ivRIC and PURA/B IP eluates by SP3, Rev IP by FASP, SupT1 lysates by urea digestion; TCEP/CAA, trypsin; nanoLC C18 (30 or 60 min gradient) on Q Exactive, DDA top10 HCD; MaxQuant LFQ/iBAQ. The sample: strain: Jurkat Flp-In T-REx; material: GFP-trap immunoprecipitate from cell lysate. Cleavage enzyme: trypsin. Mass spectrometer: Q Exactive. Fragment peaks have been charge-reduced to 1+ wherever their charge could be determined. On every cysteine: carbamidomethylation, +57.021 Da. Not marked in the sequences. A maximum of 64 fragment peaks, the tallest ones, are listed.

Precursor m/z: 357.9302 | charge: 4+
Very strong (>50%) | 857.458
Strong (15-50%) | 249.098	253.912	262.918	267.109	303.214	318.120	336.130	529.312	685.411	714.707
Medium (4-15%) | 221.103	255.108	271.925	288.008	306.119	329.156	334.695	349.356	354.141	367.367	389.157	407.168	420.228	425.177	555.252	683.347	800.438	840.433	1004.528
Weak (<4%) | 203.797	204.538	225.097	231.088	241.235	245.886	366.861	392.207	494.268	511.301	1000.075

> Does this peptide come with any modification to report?
No modifications to list.

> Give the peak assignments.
{"303.214": "y(2)", "529.312": "y(4)", "685.411": "y(5)", "800.438": "y(6)", "857.458": "y(7)", "1004.528": "y(8)", "267.109": "b(2)", "354.141": "b(3)", "425.177": "b(4)", "511.301": "y(4)-H2O", "334.695": "y(5)-NH3++", "392.207": "y(6)-NH3++", "840.433": "y(7)-NH3", "420.228": "y(7)-H2O++", "249.098": "b(2)-H2O", "336.130": "b(3)-H2O", "407.168": "b(4)-H2O", "225.097": "internal-HS", "329.156": "internal-GDR"}

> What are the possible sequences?
EHSAFGDRPEKR - 0.99

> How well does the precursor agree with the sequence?
The calculated m/z is 357.9299, so the error is +0.8 ppm.

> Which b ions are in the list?
b2, b3 and b4.

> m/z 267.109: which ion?
m/z: 267.109 | Ion: b(2) | Description: the first 2 residues (EH), charge 1+